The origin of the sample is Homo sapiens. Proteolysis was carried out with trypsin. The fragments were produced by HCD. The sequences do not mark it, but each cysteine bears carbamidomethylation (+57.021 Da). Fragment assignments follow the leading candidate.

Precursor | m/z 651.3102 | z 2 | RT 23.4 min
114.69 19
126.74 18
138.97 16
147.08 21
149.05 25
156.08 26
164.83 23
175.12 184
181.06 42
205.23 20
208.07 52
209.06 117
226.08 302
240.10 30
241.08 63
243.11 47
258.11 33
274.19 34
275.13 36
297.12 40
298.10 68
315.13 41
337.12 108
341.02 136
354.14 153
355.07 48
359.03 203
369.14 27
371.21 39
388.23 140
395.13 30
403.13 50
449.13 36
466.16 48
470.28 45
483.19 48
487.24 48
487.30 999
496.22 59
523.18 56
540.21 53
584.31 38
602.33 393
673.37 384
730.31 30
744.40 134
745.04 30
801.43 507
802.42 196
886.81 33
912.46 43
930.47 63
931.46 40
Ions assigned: 175.12 [y1], 274.19 [y2], 388.23 [y3], 487.30 [y4], 602.33 [y5], 673.37 [y6], 744.40 [y7], 801.43 [y8], 930.47 [y9], 371.21 [y3-NH3], 470.28 [y4-NH3], 912.46 [y9-H2O], 226.08 [b2-H2O], 354.14 [b3-H2O], 483.19 [b4-H2O], 540.21 [b5-H2O], 240.10 [int QE-H2O], 243.11 [int NQ], 258.11 [int QE], 297.12 [int QEG-H2O], 315.13 [int QEG]
First choice: ENQEGAAN(deam)VNVR
P(correct): 98%
Molecular formula: C51H84N18O22 | Monoisotopic mass: 1300.6008 Da | Intensity explained: 68% | Bond coverage: 9 of 11 | Protein's organism: Homo sapiens | Residues the ladder does not order: E1-Q3